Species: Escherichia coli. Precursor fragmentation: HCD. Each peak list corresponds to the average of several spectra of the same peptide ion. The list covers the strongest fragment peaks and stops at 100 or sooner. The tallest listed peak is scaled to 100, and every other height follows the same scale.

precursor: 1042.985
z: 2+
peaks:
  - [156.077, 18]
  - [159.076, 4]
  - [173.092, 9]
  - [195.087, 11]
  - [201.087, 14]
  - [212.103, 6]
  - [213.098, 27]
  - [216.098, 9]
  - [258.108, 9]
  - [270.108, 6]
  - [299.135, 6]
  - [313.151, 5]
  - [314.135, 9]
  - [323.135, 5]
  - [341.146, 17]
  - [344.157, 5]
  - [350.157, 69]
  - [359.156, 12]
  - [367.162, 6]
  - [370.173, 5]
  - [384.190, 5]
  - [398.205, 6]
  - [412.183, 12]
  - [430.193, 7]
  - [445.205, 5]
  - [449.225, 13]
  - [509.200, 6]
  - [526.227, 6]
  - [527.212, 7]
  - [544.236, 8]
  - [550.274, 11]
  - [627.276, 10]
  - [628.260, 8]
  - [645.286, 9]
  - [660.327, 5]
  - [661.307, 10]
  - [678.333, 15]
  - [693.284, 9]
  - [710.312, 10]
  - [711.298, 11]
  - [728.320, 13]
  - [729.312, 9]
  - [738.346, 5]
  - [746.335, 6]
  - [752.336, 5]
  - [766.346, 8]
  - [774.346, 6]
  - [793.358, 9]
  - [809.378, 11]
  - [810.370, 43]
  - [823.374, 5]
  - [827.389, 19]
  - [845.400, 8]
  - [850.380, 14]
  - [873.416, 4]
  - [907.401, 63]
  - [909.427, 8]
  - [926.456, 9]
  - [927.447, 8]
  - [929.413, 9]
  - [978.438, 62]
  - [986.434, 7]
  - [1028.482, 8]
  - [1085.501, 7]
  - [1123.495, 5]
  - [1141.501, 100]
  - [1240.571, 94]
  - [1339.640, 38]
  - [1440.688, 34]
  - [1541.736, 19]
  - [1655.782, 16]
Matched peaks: 156.077 -> y1 +H, 213.098 -> y2 +G, 350.157 -> y3 +H, 449.225 -> y4 +V, 550.274 -> y5 +T, 678.333 -> y6 +Q, 793.358 -> y7 +D, 850.380 -> y8 +G, 907.401 -> y9 +G, 978.438 -> y10 +A, 1141.501 -> y11 +Y, 1240.571 -> y12 +V, 1339.640 -> y13 +V, 1440.688 -> y14 +T, 1541.736 -> y15 +T, 1655.782 -> y16 +N, 201.087 -> b2 +AE, 258.108 -> b3 +G, 359.156 -> b4 +T, 430.193 -> b5 +A, 544.236 -> b6 +N, 645.286 -> b7 +T, 746.335 -> b8 +T, 845.400 -> b9 +V, 195.087 -> y2-H2O, 660.327 -> y6-H2O, 661.307 -> y6-NH3, 1123.495 -> y11-H2O, 341.146 -> b4-H2O, 412.183 -> b5-H2O, 526.227 -> b6-H2O, 527.212 -> b6-NH3, 627.276 -> b7-H2O, 628.260 -> b7-NH3, 728.320 -> b8-H2O, 729.312 -> b8-NH3, 827.389 -> b9-H2O, 926.456 -> b10-H2O, 927.447 -> b10-NH3, 173.092 -> a2, 159.076 -> int. GT, 216.098 -> int. NT, 344.157 -> int. GTAN
Peptide: AEGTANTTVVYAGGDQTVHGH (99%)
Elemental formula: C87H133N27O33
Monoisotopic mass: 2083.9559 Da
Explained intensity: 79%
Protein match: Antigen 43 (flu, P39180)
Residues the ladder does not order: A1-E2